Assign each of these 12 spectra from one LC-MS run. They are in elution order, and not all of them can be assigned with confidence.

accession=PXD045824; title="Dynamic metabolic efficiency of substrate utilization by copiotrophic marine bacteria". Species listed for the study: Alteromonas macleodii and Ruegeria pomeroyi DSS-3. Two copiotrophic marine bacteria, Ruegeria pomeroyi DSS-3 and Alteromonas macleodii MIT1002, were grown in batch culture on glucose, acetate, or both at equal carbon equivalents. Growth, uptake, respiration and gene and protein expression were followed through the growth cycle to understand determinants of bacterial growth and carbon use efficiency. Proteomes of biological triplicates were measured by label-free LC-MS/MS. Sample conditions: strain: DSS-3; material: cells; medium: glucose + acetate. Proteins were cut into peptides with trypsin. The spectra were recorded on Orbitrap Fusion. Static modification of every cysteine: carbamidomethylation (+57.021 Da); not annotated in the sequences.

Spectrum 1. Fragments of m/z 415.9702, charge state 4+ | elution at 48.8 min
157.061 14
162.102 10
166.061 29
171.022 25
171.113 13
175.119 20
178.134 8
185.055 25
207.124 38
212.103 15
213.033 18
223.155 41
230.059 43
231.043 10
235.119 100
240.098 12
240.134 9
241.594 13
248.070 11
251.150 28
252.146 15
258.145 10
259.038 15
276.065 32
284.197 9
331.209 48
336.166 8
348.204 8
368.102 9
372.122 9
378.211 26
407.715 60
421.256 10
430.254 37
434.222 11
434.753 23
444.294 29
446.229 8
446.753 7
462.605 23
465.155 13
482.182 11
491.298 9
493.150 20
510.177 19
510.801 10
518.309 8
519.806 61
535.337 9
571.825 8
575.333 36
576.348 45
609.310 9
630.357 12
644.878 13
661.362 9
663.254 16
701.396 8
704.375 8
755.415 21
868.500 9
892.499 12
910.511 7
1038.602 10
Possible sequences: not identified

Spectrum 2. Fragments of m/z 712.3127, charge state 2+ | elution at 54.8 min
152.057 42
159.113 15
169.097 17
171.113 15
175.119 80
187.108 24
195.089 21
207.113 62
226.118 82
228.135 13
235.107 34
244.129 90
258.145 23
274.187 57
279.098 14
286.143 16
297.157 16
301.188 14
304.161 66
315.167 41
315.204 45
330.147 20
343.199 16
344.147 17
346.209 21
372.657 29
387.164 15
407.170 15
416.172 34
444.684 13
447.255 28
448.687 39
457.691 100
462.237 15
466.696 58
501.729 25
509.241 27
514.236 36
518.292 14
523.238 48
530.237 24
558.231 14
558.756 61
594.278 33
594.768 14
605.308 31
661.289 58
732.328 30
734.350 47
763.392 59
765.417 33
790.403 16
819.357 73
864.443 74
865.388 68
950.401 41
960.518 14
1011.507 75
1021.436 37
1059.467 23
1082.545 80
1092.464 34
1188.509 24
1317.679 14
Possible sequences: no peptide assigned
Several fragments fit a peptide of similar m/z: VSGVAFTGSTATAQK, charge 2, m/z 712.87; its peaks: b2 187.108, b3 244.129, b4 343.199, y3 346.209, y4 447.255, y5 518.292, y8 763.392, y9 864.443, y10 1011.507, y11 1082.545

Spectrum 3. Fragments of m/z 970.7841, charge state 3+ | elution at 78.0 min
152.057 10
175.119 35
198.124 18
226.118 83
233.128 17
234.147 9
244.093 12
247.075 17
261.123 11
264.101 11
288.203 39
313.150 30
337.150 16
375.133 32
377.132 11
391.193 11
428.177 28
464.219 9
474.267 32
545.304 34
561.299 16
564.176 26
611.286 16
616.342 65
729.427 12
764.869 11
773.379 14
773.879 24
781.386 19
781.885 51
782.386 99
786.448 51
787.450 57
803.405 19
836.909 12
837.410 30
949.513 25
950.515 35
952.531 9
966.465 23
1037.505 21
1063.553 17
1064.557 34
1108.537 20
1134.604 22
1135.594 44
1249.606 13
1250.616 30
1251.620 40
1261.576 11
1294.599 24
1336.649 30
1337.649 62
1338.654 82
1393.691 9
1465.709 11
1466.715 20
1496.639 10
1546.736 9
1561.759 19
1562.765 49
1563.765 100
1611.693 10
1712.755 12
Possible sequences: unidentified
Several fragments fit a peptide of similar m/z: YPQSSVQVIGHTDSDGEAAYNQGLSER, charge 3, m/z 970.11; its peaks: y1 175.119, b2 261.123, y3 391.193, y5 561.299, y7 803.405, y8 966.465, y9 1037.505, y10 1108.537, y12 1294.599, y15 1611.693

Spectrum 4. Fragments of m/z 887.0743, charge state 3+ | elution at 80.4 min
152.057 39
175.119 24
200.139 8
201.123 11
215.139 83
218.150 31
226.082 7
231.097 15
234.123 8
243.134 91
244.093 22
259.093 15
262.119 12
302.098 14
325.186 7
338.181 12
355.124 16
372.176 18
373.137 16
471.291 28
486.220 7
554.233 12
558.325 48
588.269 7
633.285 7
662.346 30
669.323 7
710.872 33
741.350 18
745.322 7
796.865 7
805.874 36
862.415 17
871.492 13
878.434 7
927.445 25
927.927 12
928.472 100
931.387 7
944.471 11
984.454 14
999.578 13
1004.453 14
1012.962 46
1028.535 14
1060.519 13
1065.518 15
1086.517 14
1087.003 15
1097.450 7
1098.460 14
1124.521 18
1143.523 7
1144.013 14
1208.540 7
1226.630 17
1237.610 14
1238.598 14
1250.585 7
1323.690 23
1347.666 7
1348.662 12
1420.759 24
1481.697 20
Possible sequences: unknown
Several fragments fit a peptide of similar m/z: LEENFGDEIEGSSGQHPGTDSPGVAK, charge 3, m/z 886.40; its peaks: y2 218.150, b2 243.134, b3 372.176, y5 471.291, b4 486.220, y6 558.325, b5 633.285, y10 928.472, y16 1481.697

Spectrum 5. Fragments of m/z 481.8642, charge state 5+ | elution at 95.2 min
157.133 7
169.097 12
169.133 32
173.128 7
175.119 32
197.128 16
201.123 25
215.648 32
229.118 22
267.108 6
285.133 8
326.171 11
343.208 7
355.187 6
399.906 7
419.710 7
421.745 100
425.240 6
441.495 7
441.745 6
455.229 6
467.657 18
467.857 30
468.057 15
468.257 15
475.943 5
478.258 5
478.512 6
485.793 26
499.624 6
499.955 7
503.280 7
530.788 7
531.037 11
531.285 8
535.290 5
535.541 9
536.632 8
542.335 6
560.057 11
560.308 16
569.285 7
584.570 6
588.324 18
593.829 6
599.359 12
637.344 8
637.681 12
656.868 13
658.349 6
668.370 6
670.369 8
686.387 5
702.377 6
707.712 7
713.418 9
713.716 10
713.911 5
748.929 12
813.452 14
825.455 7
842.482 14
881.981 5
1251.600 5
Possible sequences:
  ARGVHQKPMVAVPNNVFGQLSR: 50%
Annotated peaks:
175.119  y1 +R
560.308  y5
707.712  y19^3+
467.657  y21^5+ +RG
503.280  b9^2+
588.324  b11^2+ +VA
686.387  b13^2+ +VP
478.258  precursor-18^5+
467.857  y21^5+ isotope
468.057  y21^5+ 2nd isotope
468.257  y21^5+ 3rd isotope

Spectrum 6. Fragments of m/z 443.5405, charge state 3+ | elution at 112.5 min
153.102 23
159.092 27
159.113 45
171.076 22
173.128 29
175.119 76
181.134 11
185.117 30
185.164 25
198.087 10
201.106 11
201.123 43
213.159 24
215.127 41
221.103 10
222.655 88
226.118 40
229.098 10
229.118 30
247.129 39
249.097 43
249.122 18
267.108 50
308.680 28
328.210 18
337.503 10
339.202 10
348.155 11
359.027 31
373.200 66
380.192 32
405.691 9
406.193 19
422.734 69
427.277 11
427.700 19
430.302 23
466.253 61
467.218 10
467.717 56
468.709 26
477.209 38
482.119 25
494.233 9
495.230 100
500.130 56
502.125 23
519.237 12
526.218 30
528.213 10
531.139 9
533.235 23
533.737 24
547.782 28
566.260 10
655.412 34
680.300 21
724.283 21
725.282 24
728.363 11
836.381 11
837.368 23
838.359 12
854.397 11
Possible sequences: no peptide assigned

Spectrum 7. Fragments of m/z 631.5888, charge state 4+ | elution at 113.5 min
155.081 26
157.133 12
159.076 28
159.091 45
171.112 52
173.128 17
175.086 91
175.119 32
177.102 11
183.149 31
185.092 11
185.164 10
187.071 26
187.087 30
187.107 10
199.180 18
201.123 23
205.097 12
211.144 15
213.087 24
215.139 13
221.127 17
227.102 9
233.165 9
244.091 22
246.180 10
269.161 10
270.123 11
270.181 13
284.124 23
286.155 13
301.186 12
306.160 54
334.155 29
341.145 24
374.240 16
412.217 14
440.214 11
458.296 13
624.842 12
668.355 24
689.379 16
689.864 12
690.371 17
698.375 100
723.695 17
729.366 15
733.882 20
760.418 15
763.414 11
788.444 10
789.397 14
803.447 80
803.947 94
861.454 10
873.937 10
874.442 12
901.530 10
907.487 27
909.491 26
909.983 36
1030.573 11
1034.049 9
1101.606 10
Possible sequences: unidentified

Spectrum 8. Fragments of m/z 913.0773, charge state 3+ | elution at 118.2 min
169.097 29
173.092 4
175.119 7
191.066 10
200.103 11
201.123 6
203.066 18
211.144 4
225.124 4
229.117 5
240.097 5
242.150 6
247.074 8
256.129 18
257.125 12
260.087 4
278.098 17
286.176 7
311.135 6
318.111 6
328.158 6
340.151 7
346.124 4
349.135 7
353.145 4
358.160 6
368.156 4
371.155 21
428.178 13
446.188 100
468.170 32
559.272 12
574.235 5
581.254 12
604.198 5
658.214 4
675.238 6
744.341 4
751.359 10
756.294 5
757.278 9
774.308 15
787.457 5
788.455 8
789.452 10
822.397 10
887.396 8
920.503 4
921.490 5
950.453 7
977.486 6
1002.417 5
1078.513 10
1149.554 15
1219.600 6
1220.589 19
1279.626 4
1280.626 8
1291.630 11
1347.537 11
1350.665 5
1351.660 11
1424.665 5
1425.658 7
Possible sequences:
  IPGLSEESYSMTFFYESNGFEFR: 25%
  IPGLSEESYSM[+15.9949]TFFYENAGFEFR: 10%
More than one peptide fits the precursor and some of the fragments.
Annotated peaks, assuming the first:
175.119  y1 +R
328.158  y5^2+
211.144  b2 +IP
751.359  y6-18
1424.665  b13-18
1425.658  b13-18 isotope

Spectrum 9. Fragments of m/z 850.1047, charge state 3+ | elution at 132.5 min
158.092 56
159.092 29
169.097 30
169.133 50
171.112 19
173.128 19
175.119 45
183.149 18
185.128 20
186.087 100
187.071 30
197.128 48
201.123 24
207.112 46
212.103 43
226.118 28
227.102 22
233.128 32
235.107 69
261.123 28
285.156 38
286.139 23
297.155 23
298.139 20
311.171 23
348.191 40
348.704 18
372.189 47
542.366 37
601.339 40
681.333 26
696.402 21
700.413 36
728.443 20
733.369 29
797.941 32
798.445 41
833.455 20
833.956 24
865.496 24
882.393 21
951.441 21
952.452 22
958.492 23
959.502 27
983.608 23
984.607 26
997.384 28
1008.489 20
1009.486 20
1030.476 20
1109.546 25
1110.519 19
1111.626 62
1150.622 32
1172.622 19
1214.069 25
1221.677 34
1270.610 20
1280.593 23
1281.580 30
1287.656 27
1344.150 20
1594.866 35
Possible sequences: no reliable match
Several fragments fit a peptide of similar m/z: VPNMGAFYAPYLAGDINHAAAILR, charge 3, m/z 849.10; its peaks: y1 175.119, b2 197.128, b3 311.171, y8 865.496, b9 951.441, y12 1221.677, y15 1594.866

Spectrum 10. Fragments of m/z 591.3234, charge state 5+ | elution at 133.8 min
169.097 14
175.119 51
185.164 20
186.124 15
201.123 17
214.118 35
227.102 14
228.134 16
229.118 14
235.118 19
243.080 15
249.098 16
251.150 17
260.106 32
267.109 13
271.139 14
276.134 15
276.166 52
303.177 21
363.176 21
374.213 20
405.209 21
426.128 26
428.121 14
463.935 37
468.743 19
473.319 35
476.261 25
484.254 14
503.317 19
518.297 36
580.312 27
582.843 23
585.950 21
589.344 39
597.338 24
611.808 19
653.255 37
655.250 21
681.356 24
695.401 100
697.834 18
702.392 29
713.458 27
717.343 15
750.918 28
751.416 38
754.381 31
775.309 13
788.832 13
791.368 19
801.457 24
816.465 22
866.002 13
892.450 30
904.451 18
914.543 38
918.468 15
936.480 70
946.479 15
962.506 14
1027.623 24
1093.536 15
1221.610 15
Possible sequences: unassigned
Several fragments fit a peptide of similar m/z: VCLPHPEIFQVLEPGAHLLVNDGKIR, charge 5, m/z 591.12; its peaks: y1 175.119, b2 260.106, y4 473.319, y6 702.392, y7 801.457, y8 914.543, b8 946.479, y9 1027.623, b10 1221.610

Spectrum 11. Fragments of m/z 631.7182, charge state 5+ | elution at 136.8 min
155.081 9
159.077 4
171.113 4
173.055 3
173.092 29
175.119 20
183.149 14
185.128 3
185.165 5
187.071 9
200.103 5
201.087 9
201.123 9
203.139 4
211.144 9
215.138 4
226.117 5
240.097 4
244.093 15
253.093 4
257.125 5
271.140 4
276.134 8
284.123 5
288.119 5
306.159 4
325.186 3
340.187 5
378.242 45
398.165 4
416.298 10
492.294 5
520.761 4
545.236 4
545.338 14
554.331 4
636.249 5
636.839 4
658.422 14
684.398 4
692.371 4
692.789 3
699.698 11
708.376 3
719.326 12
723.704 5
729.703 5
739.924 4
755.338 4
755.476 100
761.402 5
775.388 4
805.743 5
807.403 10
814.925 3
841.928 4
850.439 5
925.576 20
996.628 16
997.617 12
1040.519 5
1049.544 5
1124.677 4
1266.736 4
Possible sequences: unidentified

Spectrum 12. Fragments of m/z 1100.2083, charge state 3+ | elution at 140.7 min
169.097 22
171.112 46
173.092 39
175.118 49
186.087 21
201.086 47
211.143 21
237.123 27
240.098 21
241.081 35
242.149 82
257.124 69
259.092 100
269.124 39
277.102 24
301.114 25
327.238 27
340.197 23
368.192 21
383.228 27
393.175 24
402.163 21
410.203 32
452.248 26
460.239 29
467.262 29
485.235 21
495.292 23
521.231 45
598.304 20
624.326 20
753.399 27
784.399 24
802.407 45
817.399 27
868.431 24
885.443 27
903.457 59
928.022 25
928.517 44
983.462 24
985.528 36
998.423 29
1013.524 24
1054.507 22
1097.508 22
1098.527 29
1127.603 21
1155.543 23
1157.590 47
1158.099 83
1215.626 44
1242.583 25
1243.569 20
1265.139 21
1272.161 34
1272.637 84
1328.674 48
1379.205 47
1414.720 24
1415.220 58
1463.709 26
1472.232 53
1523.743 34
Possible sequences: no confident match